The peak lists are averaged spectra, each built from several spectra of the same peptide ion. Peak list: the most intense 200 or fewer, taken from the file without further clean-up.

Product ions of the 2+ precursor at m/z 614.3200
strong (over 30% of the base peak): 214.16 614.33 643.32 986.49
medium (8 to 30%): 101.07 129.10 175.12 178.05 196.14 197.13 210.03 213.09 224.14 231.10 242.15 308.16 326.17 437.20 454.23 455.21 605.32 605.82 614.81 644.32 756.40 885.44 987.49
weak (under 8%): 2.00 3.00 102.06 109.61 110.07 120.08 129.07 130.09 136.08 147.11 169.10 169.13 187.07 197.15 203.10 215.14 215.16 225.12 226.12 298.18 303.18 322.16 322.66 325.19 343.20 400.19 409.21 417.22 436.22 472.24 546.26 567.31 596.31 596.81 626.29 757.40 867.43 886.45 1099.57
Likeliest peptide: QITELPENQR
Estimated probability: 99%
Modifications: none
Elemental formula: C51H86N16O19
Calculated mass: 1226.6255 Da
Share of listed intensity explained: 77%
Marked peaks: [(175.12, "y1"), (303.18, "y2"), (417.22, "y3"), (546.26, "y4"), (643.32, "y5"), (322.16, "y5²⁺"), (756.40, "y6"), (885.44, "y7"), (986.49, "y8"), (1099.57, "y9"), (242.15, "b2"), (343.20, "b3"), (472.24, "b4"), (400.19, "y3-NH3"), (626.29, "y5-NH3"), (867.43, "y7-H2O"), (224.14, "b2-H2O"), (225.12, "b2-NH3"), (325.19, "b3-H2O"), (326.17, "b3-NH3"), (454.23, "b4-H2O"), (455.21, "b4-NH3"), (567.31, "b5-H2O"), (101.07, "a1"), (214.16, "a2"), (605.32, "precursor-H2O²⁺"), (614.33, "precursor²⁺"), (197.13, "int. IT-H2O"), (203.10, "int. TE-CO"), (213.09, "int. TE-H2O"), (215.14, "int. IT"), (231.10, "int. TE"), (102.06, "Imm-E"), (215.16, "a2 isotope"), (322.66, "y5²⁺ isotope"), (605.82, "precursor-H2O²⁺ isotope"), (644.32, "y5 isotope"), (757.40, "y6 isotope"), (886.45, "y7 isotope"), (987.49, "y8 isotope")]

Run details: This one is from Escherichia coli. The method of fragmentation was HCD.